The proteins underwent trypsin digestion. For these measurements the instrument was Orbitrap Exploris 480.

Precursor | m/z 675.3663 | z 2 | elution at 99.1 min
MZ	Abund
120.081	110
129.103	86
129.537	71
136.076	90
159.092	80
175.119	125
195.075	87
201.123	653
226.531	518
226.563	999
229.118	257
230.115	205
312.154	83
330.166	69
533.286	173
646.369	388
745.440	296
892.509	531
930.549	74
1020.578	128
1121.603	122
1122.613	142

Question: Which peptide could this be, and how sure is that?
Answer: DITQFVLNLMR
Match probability: 99%

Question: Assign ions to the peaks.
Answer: 120.081 -> imm(F), 175.119 -> y1, 201.123 -> a2, 229.118 -> b2, 230.115 -> int(TQ), 312.154 -> b3-H2O, 330.166 -> b3, 533.286 -> y4, 646.369 -> y5, 745.440 -> y6, 892.509 -> y7, 1121.603 -> y9, 1122.613 -> y9 iso1